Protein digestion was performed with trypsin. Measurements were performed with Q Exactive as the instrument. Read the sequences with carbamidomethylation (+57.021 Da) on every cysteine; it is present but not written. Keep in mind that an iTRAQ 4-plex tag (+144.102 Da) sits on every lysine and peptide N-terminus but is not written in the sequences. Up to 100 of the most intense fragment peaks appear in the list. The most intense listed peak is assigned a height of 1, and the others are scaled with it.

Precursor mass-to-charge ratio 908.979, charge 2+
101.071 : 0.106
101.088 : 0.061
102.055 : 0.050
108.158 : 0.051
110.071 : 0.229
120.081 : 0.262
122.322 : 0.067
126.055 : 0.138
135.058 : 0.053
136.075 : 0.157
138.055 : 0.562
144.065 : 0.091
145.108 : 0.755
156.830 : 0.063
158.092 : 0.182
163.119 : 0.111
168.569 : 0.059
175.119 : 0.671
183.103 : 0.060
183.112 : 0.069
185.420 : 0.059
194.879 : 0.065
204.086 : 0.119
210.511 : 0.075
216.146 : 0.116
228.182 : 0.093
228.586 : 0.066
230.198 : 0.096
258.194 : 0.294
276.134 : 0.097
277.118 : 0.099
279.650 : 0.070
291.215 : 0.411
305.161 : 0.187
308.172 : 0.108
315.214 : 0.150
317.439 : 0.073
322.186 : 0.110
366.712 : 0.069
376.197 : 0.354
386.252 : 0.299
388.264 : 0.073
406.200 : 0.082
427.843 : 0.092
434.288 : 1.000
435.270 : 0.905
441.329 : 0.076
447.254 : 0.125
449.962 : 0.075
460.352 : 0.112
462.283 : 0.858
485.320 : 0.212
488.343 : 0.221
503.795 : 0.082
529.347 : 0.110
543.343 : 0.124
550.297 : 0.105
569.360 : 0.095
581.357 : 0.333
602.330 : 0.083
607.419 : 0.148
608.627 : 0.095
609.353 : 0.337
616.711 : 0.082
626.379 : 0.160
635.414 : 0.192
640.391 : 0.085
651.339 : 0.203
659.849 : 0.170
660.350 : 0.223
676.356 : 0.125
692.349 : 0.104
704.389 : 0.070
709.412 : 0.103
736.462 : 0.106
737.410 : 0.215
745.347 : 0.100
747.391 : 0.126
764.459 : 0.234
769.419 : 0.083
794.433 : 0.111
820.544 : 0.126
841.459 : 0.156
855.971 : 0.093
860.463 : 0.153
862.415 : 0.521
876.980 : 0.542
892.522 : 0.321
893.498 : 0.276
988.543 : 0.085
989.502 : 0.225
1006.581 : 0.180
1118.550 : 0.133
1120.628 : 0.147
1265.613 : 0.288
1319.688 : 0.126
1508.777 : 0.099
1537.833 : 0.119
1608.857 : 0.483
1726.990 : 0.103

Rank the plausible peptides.
AKFEELNM[Oxidation]DLFR
How sure: confident

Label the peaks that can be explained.
y1: 175.119
y2: 322.186
y3: 435.270
y4: 550.297
y6 2+: 406.200
b1: 216.146
b2: 488.343
b3: 635.414
b4: 764.459
b5: 893.498
b6: 1006.581
b6 2+: 503.795
b7: 1120.628
y1-NH3: 158.092
y2-NH3: 305.161
y7-CH4SO: 860.463
y8-CH4SO: 989.502
y9-CH4SO: 1118.550
y10-CH4SO: 1265.613
a2: 460.352
a3: 607.419
a4: 736.462
precursor-CH4SO 2+: 876.980
immonium E: 102.055
immonium F: 120.081
tag ion: 145.108

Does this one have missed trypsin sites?
Yes; the enzyme missed 1, after K2.

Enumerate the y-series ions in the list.
y1, y2, y3, y4 and y6.